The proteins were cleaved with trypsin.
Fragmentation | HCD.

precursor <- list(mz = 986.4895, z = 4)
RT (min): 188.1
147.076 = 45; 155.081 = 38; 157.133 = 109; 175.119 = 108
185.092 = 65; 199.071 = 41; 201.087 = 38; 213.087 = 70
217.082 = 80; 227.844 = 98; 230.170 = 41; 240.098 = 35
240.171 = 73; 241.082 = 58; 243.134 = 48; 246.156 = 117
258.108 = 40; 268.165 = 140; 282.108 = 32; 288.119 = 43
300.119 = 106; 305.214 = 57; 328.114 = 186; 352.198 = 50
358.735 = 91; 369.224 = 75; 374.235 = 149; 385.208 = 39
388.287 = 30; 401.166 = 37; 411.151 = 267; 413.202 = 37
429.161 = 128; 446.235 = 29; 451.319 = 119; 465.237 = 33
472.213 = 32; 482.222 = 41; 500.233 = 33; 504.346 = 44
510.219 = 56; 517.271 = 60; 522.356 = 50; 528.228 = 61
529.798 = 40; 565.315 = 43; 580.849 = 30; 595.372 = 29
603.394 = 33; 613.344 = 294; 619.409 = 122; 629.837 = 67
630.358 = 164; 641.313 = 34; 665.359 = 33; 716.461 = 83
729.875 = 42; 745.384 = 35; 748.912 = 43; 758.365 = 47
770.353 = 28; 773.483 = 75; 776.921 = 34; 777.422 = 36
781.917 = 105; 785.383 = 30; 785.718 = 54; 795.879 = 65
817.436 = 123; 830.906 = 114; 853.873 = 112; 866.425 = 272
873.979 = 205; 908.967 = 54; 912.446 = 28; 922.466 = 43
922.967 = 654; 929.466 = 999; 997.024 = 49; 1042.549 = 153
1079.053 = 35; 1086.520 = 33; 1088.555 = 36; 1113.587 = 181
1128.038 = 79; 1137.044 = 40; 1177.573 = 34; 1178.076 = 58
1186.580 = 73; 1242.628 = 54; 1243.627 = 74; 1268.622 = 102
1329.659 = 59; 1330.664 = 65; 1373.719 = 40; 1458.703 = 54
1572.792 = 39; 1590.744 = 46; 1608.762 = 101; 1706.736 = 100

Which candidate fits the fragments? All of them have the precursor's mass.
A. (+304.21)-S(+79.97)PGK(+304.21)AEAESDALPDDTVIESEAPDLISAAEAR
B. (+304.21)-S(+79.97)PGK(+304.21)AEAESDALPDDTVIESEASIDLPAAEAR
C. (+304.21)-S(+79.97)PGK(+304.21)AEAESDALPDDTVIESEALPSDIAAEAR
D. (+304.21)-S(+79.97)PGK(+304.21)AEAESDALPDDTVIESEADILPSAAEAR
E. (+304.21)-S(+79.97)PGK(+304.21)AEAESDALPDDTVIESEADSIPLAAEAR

Choice C ((+304.21)-S(+79.97)PGK(+304.21)AEAESDALPDDTVIESEALPSDIAAEAR).

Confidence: firm
Ions assigned:
  155.08 PG internal
  175.12 y1+
  185.09 PS internal
  199.07 ES-H2O internal
  201.09 AE internal
  213.09 PD internal
  217.08 ES internal
  243.13 IE internal
  246.16 y2+
  282.11 PSD-H2O internal
  288.12 AES internal
  300.12 PSD internal
  305.21 cleaved tag
  328.11 PDD internal
  385.21 IAAE internal
  401.17 AEAE internal
  413.20 LPSD internal
  429.16 PDDT internal
  446.24 y4+
  465.24 y9++
  472.21 b1+
  504.35 K(+304.21)A internal
  517.27 y5+
  528.23 PDDTV internal
  529.80 b4++
  565.32 b5++
  580.85 b6-H3PO4++
  629.84 b6++
  630.36 y6+
  641.31 PDDTVI internal
  665.36 b7++
  729.88 b8++
  745.38 y7+
  781.92 b10-H3PO4++
  817.44 b11-H3PO4++
  830.91 b10++
  866.43 b11++
  873.98 b12-H3PO4++
  912.45 y9-NH3+
  922.97 b12++
  929.47 y9+
  1042.55 y10+
  1086.52 b15++
  1113.59 y11+
  1128.04 b16-H2O++
  1137.04 b16++
  1177.57 b17-H2O++
  1178.08 b17-H2O++ iso1
  1186.58 b17++
  1242.63 y12+
  1243.63 y12+ iso1
  1329.66 y13+
  1330.66 y13+ iso1
  1458.70 y14+